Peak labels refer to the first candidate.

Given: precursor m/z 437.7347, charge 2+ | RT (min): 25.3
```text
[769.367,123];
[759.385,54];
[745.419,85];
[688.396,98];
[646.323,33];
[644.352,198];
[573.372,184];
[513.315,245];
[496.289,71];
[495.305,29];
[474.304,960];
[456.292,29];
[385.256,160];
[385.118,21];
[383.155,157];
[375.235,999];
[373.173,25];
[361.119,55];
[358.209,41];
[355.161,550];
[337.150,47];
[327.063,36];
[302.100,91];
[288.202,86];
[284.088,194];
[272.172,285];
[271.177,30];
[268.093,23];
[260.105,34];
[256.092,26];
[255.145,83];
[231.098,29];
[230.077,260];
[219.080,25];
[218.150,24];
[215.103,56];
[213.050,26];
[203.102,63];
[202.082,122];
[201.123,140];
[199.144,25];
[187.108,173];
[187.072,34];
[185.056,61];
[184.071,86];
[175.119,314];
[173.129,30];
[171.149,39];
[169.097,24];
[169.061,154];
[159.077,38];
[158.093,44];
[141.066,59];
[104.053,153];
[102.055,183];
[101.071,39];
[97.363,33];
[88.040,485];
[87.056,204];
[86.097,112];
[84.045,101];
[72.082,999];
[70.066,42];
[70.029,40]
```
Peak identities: y1 +R = 175.12, y2 +I = 288.20, y3 +S = 375.24, y4 +V = 474.30, y5 +V = 573.37, y6 +D = 688.40, y7 +G = 745.42, b2 +EG = 187.07, b3 +D = 302.10, y1-17 = 158.09, y2-17 = 271.18, y3-17 = 358.21, y4-18 = 456.29, b2-18 = 169.06, b3-18 = 284.09, b4-18 = 383.16, a1 = 102.06, a2 = 159.08, internal VS-18 = 169.10, internal VV-28 = 171.15, internal SI-28 = 173.13, internal VS = 187.11, internal VV = 199.14, internal SI = 201.12, internal DV = 215.10, immonium V = 72.08, immonium E-18 = 84.05, immonium L/I = 86.10, immonium D = 88.04
Likeliest peptide: EGDVVSIR
Confidence: 99%
Also possible: none in contention
Formula: C36H63N11O14; Monoisotopic mass: 873.4556 Da; Bond coverage: 7 of 7; Protein match: Small ribosomal subunit protein uS4 (rpsD, A1BA23); Protein positions: 137-144; Protein's organism: Paracoccus denitrificans; Precursor neutral mass: 873.455 Da
Likely co-fragmented peptide: NDMQIPR [z=2] - b2 = 230.08, y2 = 272.17, b3 = 361.12, y3 = 385.26, y4 = 513.32, y5 = 644.35, y6 = 759.39

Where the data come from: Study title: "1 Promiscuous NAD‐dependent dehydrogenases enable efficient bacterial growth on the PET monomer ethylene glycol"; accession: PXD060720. Sample organism: Paracoccus denitrificans SD1. Sample conditions: material: cells. The peptides come from proteins digested with trypsin. Spectra were recorded on Orbitrap Exploris 480 using HCD fragmentation.